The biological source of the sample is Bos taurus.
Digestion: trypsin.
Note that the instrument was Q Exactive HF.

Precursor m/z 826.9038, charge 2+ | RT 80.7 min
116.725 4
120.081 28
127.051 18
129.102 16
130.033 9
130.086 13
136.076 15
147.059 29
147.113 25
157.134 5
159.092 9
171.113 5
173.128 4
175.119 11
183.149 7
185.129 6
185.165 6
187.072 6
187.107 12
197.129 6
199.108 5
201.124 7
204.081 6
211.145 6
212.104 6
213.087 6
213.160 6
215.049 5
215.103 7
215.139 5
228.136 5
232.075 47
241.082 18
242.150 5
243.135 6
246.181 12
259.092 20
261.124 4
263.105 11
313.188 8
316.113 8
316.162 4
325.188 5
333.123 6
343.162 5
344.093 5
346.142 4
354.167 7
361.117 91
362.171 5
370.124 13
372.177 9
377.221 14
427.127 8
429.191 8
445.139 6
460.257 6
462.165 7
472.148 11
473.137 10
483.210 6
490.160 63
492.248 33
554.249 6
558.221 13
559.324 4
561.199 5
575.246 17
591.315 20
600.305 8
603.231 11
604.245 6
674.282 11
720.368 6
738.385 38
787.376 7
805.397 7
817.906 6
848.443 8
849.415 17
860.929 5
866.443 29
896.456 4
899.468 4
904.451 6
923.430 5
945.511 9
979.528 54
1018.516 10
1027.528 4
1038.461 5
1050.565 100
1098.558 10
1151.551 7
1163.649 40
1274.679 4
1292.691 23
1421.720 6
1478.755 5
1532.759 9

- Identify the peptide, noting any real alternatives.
  1. C(+71.04)GEEIALQFVDMVK: 99%

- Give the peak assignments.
  F immonium 120.081; y1-18 129.102; y1-17 130.086; a1 147.059; y1 147.113; int. IA-28 157.134; int. IA 185.129; int. GE 187.072; int. VD-28 187.107; a2 204.081; int. VD 215.103; int. EI-28 215.139; b2 232.075; int. EE-18 241.082; int. LQ 242.150; int. EI 243.135; y2 246.181; int. EE 259.092; int. ALQ 313.188; int. GEE 316.113; a3 333.123; int. VDM 346.142; int. EEI-18 354.167; b3 361.117; int. FVD 362.171; int. EEI 372.177; y3 377.221; int. ALQF 460.257; a4 462.165; b4-18 472.148; b4 490.160; y4 492.248; y5 591.315; b6 674.282; y6-18 720.368; y6 738.385; prec-18(2+) 817.906; y7-17 849.415; y7 866.443; y8 979.528; y9 1050.565; y10 1163.649; y11-18 1274.679; y11 1292.691; y13 1478.755

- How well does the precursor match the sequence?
  The calculated m/z is 826.9048, so the error is -1.2 ppm.

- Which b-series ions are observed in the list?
  b2, b3, b4 and b6.